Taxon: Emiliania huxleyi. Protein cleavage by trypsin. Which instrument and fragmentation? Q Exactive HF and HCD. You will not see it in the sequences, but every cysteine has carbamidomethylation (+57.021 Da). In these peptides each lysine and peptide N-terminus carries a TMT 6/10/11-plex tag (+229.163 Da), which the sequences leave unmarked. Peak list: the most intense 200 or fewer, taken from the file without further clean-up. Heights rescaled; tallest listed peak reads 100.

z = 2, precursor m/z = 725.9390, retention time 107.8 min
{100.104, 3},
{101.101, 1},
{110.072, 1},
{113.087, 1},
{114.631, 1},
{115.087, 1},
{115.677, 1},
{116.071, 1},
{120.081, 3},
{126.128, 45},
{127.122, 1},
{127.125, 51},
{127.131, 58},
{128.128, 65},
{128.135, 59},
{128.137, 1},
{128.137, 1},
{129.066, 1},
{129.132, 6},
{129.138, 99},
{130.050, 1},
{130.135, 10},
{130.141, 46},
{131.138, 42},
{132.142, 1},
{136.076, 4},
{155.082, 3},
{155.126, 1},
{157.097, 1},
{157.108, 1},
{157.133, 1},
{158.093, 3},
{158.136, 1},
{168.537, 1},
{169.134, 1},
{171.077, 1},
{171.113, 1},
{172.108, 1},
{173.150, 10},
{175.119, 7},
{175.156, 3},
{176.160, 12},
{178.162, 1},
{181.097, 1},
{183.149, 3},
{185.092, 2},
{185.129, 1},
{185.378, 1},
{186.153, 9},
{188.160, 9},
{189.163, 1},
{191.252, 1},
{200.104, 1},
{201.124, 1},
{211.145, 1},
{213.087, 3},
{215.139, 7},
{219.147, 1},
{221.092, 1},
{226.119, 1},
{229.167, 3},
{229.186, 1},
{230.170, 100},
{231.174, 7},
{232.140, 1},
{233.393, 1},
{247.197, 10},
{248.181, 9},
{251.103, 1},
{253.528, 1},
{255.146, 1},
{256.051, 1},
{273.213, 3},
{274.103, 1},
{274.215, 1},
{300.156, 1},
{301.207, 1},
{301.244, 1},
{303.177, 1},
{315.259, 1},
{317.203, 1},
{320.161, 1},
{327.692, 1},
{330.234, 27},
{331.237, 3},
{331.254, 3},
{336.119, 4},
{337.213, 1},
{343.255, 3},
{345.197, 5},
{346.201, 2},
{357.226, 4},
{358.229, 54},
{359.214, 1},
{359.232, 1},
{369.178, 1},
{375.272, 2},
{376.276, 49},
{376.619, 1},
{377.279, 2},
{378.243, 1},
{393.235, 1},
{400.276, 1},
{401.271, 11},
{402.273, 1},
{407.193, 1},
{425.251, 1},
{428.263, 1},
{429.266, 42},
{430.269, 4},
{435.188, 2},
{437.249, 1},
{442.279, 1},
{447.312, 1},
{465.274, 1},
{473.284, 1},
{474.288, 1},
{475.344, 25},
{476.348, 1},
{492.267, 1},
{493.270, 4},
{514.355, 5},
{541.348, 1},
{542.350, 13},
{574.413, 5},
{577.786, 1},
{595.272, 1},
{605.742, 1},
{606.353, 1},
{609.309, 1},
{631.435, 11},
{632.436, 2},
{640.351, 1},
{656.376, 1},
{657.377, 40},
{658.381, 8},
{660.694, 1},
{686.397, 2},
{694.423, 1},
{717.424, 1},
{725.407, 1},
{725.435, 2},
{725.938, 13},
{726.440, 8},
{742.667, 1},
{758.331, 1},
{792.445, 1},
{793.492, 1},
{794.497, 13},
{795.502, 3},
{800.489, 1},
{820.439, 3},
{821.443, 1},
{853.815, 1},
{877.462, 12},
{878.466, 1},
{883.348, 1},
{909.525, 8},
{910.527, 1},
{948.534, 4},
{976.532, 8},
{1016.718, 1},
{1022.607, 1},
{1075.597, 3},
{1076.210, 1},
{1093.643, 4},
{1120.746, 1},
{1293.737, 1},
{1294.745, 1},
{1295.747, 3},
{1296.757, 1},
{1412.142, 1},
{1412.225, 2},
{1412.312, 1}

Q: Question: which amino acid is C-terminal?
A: K = lysine.

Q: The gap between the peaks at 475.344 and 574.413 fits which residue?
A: Subtraction gives 99.069, which matches the residue mass of valine (V) (99.068).

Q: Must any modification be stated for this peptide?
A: No modifications to list.

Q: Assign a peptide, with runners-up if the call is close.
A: QAIDYGVVK
Assignment confidence: 99%

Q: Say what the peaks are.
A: 376.28 -> y1 +K; 475.34 -> y2 +V; 574.41 -> y3 +V; 631.44 -> y4 +G; 794.50 -> y5 +Y; 909.53 -> y6 +D; 1022.61 -> y7 +I; 1093.64 -> y8 +A; 358.23 -> b1 +Q; 429.27 -> b2 +A; 542.35 -> b3 +I; 657.38 -> b4 +D; 820.44 -> b5 +Y; 877.46 -> b6 +G; 976.53 -> b7 +V; 1075.60 -> b8 +V; 640.35 -> b4-NH3; 330.23 -> a1; 401.27 -> a2; 514.36 -> a3; 792.45 -> a5; 948.53 -> a7; 717.42 -> parent-NH3^2; 725.94 -> parent^2; 157.10 -> int(GV); 157.13 -> int(AI-CO); 185.13 -> int(AI); 221.09 -> int(YG); 300.16 -> int(AID); 320.16 -> int(YGV); 336.12 -> int(DYG); 435.19 -> int(DYGV); 136.08 -> imm(Y); 230.17 -> cleaved tag; 126.13 -> tag reporter; 127.12 -> tag reporter; 127.13 -> tag reporter; 127.13 -> tag reporter; 128.13 -> tag reporter; 128.14 -> tag reporter; 128.14 -> tag reporter; 128.14 -> tag reporter; 129.13 -> tag reporter; 129.14 -> tag reporter; 130.14 -> tag reporter; 130.14 -> tag reporter; 131.14 -> tag reporter; 132.14 -> tag reporter 13C; 231.17 -> cleaved tag 13C; 331.24 -> a1 13C; 359.23 -> b1 13C; 377.28 -> y1 13C; 402.27 -> a2 13C; 430.27 -> b2 13C; 476.35 -> y2 13C; 632.44 -> y4 13C; 658.38 -> b4 13C; 726.44 -> parent^2 13C; 795.50 -> y5 13C; 821.44 -> b5 13C; 878.47 -> b6 13C; 910.53 -> y6 13C

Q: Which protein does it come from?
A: fructose-bisphosphate aldolase (J3RXY9), residues 345 to 353.

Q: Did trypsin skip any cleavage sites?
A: Missed cleavages: none.

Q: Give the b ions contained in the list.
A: b1, b2, b3, b4, b5, b6, b7 and b8.

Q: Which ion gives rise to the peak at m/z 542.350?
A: The ion b3 accounts for m/z 542.350: the first 3 residues (QAI), charge 1+.